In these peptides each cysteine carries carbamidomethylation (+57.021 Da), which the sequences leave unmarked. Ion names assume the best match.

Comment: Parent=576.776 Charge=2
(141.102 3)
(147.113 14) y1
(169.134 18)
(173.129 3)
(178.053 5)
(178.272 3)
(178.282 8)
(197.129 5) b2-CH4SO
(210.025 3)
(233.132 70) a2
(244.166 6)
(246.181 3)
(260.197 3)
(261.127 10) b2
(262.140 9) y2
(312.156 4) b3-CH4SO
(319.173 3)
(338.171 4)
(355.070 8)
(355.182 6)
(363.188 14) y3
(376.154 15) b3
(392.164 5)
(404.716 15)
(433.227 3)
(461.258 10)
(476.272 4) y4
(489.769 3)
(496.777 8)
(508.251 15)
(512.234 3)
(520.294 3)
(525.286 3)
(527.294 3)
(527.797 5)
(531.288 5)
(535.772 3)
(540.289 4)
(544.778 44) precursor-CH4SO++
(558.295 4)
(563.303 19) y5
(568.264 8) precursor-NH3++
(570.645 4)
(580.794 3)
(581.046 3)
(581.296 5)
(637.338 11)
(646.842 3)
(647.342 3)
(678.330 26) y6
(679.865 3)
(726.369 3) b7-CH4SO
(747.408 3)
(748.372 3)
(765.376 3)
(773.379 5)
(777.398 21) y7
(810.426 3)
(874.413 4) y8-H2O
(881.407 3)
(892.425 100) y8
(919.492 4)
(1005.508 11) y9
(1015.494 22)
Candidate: M(+15.99)IDVDSLTDK [0.99]
Explained intensity: 60% | Backbone bonds with an ion: 9 of 9 | From protein: Xaa-Pro aminopeptidase 1 (XPNPEP1, Q9NQW7) | Protein positions: 571-580 | Organism: Homo sapiens

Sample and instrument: Species in the dataset: Homo sapiens and Mus musculus. Recorded for this sample: genotype: JMJD5 catalytically dead mutant. The proteins had been digested by trypsin. Spectra from Orbitrap Fusion Lumos, fragmentation method HCD.